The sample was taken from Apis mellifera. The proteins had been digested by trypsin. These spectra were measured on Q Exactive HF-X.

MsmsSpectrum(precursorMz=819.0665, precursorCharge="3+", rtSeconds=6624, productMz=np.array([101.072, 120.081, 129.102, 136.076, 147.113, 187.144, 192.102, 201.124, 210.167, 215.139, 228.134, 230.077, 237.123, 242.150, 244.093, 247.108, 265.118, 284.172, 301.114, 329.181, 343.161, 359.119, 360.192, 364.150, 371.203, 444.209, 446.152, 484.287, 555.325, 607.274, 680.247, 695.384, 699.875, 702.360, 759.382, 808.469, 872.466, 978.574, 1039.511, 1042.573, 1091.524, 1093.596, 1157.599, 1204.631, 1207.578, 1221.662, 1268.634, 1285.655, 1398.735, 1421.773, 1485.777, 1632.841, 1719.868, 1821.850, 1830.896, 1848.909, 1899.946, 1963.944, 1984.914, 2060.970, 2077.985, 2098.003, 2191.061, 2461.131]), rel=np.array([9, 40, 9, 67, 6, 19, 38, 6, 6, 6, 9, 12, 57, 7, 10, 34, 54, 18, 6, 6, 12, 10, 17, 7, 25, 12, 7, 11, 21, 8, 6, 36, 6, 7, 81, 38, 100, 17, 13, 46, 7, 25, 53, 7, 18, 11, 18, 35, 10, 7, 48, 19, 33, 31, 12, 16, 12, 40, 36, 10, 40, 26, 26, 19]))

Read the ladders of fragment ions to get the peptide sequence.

In neutral form, the 3+ precursor at m/z 819.0665 has a mass of 2454.178 Da.

In the y series, reading runs from the C-terminus and begins at water plus a proton (19.018):
y1 147.113: +128.095 = K
y2 284.172: +137.059 = H
y3 371.203: +87.031 = S
y4 484.287: +113.084 = L/I
y5 555.325: +71.038 = A
y6 702.360: +147.035 = M(+15.99)
y7 759.382: +57.022 = G
y8 872.466: +113.084 = L/I
y10 1042.573: +170.107 = tentatively A + V, or G + L/I, order unknown
y11 1157.599: +115.026 = D
y12 1285.655: +128.056 = Q
y13 1398.735: +113.080 = L/I
y14 1485.777: +87.042 = S
y15 1632.841: +147.064 = F
y16 1719.868: +87.027 = S
y17 1848.909: +129.041 = E
y18 1963.944: +115.035 = D
y19 2077.985: +114.041 = N
y20 2191.061: +113.076 = L/I
Interval from the last y ion to the full peptide (MH+): 264.12 = tentatively T + Y, order unknown

Take a proton (1.007) as the start and read the b series from the N-terminus:
b2 265.118: +264.111 = tentatively T + Y, order unknown
b 607.274: +342.156 = a gap that this step does not resolve

Partial sequence: {264.111}LNDESFSLQD{170.107}LGM[+15.9949]ALSHK. Each L may be isoleucine.

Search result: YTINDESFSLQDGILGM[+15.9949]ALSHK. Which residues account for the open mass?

- YT: calculated 264.111, observed 264.111
- GI: calculated 170.106, observed 170.107
Calculated mass 2454.174 Da; observed 2454.178 Da.

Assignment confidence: firm
Fragment assignments: y1 (147.113); y2 (284.172); y3 (371.203); y4 (484.287); y5 (555.325); y6 (702.360); y7 (759.382); y8 (872.466); y10 (1042.573); y11 (1157.599); y12 (1285.655); y13 (1398.735); y13^2 (699.875); y14 (1485.777); y15 (1632.841); y16 (1719.868); y17 (1848.909); y18 (1963.944); y19 (2077.985); y20 (2191.061); b2 (265.118); b5 (607.274); y1-18 (129.102); y7-64 (695.384); y8-64 (808.469); y10-64 (978.574); y11-64 (1093.596); y12-64 (1221.662); y12-17 (1268.634); y14-64 (1421.773); y17-18 (1830.896); y18-64 (1899.946); y19-17 (2060.970); b2-18 (247.108); b3-18 (360.192); a2 (237.123); int. TI-28 (187.144); int. SL (201.124); int. TI (215.139); int. IN (228.134); int. ND (230.077); int. LQ (242.150); int. QD (244.093); int. QDG (301.114); int. TIN (329.181); int. IND (343.161); int. NDE (359.119); int. ESF (364.150); int. TIND (444.209); int. NDES (446.152); imm. Q (101.072); imm. F (120.081); imm. Y (136.076)